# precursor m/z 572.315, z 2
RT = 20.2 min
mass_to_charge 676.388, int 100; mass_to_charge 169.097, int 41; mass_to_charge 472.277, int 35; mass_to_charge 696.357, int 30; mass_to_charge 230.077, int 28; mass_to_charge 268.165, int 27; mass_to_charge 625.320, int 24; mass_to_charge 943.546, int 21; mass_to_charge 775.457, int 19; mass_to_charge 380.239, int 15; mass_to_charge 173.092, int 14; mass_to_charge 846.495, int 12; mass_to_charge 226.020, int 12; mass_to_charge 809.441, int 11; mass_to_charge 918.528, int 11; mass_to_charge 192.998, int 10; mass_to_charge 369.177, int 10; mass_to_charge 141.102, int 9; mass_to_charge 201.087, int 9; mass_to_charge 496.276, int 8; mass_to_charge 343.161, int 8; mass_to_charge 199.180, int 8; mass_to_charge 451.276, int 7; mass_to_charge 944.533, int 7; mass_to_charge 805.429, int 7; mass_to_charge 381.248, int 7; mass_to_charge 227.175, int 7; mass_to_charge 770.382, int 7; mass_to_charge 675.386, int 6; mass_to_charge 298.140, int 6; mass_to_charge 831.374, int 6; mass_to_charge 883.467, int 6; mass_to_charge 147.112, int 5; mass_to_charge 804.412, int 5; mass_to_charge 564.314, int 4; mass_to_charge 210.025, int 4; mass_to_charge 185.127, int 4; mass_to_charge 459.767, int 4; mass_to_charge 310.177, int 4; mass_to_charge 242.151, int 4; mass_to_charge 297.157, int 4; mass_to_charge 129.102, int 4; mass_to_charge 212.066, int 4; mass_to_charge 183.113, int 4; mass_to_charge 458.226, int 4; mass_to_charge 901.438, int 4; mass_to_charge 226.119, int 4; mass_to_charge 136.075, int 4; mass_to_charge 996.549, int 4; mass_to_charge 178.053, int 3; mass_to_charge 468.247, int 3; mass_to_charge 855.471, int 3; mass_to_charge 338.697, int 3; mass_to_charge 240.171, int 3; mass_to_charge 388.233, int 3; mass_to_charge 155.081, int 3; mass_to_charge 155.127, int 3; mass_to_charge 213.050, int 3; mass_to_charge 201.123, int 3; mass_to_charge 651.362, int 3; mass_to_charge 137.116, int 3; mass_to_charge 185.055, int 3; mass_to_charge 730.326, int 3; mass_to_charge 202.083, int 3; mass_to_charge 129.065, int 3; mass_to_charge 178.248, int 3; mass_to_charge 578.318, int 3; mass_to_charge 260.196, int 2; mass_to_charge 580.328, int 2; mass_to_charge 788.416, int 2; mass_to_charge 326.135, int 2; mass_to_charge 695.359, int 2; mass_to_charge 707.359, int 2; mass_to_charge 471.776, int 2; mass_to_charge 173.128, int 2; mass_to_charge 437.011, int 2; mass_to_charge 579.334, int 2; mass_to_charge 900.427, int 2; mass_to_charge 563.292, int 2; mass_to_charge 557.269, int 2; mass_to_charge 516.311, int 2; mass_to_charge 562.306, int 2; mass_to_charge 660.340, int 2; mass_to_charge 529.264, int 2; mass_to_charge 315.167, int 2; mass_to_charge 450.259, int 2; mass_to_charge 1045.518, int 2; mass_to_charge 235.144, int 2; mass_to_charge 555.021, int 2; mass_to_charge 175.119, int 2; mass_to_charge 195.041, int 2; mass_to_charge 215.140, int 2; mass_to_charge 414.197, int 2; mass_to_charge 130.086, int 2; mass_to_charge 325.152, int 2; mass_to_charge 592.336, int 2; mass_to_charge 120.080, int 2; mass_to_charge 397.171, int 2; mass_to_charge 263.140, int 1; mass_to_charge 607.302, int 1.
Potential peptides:
- AEPAVPQAPQK(+8) [0.99]
Modified residues: a heavy SILAC label on K11
Formula: C44[13C]6H82N12[15N]2O16
Monoisotopic mass: 1142.6175 Da
Explained intensity: 42%
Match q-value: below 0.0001
Protein match: Myosin light chain 6B (MYL6B, P14649)
Protein positions: 36-46
Organism: Homo sapiens
Fragment assignments:
y1-18	137.12
y1	155.13
a2	173.09
b2	201.09
internal-PAV	268.17
internal-PQA	297.16
b3	298.14
y6^2	338.70
b4	369.18
y3	380.24
y7^2	388.23
y4	451.28
b5	468.25
y9^2	472.28
y5-17	562.31
internal-PAVPQA	564.31
y5	579.33
y6	676.39
y7	775.46
y8	846.50
y9	943.55

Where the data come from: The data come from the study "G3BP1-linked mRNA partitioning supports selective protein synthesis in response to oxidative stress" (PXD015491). The origin of the sample is Homo sapiens. The sample: strain: PC-3; material: cells; extract: streptavidin pull-down of APEX-biotinylated proteins; silac mix: light empty-vector APEX control and heavy APEX-G3BP1. The proteins were cleaved with trypsin. Mass spectrometer Orbitrap Fusion Lumos, fragmentation HCD.